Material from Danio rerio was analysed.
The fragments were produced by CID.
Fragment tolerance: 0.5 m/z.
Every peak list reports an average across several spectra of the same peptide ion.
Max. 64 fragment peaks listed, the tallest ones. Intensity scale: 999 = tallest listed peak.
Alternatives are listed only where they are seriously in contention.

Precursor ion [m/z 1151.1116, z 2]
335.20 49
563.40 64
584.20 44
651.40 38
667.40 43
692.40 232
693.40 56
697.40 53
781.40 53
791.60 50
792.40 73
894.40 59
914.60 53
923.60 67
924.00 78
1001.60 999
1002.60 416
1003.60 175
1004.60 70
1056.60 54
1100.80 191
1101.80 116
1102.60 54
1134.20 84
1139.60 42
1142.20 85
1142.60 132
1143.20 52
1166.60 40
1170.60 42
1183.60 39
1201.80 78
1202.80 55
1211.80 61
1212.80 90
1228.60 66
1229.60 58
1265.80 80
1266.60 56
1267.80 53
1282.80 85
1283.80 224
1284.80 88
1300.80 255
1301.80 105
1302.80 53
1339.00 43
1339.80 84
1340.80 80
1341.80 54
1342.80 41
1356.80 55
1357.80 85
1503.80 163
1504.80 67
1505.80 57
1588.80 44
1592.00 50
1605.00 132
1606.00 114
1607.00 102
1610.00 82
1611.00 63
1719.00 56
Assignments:
* 335.20 = y3
* 563.40 = y5
* 692.40 = y6
* 693.40 = y6 M+1
* 697.40 = b7
* 781.40 = b8-NH3
* 791.60 = y7
* 914.60 = y17-H2O++
* 923.60 = y17++
* 1001.60 = y9
* 1002.60 = y9 M+1
* 1056.60 = b10-NH3
* 1100.80 = y10
* 1101.80 = y10 M+1
* 1142.20 = parent-H2O++
* 1201.80 = b11
* 1202.80 = b11 M+1
* 1211.80 = y11-NH3
* 1282.80 = b12-H2O
* 1283.80 = b12-NH3
* 1284.80 = b12-NH3 M+1
* 1300.80 = b12
* 1301.80 = b12 M+1
* 1339.80 = y12-NH3
* 1340.80 = y12-NH3 M+1
* 1356.80 = y12
* 1503.80 = y13
* 1504.80 = y13 M+1
* 1592.00 = b15-H2O
* 1605.00 = y14
* 1606.00 = y14 M+1
* 1610.00 = b15
* 1611.00 = b15 M+1
Match: LLNDGALTFQQVPLVEIDGMK, 0.99
Modifications: none
Backbone bonds with an ion: 10 of 20
Order not fixed by the main ion series: L1-D4, G5-L7, P13-L14, I17-D18, G19-K21